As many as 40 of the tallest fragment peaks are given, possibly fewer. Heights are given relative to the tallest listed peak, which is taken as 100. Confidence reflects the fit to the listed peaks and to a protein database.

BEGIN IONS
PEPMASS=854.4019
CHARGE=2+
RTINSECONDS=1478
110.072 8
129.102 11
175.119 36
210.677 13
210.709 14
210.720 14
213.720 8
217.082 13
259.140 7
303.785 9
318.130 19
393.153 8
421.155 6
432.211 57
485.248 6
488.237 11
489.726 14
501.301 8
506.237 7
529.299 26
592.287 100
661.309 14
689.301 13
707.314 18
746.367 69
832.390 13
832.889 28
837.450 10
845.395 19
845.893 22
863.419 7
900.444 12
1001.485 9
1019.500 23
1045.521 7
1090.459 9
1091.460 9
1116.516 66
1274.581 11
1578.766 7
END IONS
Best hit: TDTVALEDRN(deam)C(cam)GVTR [confident, 99%]
Calculated mass: 1706.7894 Da | Matched intensity: 67% | Cleavages seen: 8 of 14 | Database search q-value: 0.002 | Measured neutral mass: 1706.789 Da
Peak annotations: [(175.119, "y1"), (217.082, "b2"), (259.140, "y2-NH3"), (318.130, "b3"), (432.211, "y7++"), (488.237, "b5"), (489.726, "y8++"), (592.287, "y5"), (689.301, "y6-H2O"), (707.314, "y6"), (746.367, "y13++"), (845.395, "b8"), (845.893, "precursor-NH3++"), (863.419, "y7"), (1001.485, "b9"), (1090.459, "y9-NH3"), (1091.460, "y9-NH3 M+1"), (1116.516, "b10"), (1274.581, "y11-NH3")]

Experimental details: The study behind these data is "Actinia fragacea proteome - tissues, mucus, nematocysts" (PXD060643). Material from Actinia fragacea was analysed. Recorded for this sample: extract: SDT buffer protein extract, trypsin digest. Proteins were subjected to digestion with trypsin. How were the spectra acquired? On Q Exactive HF, using HCD.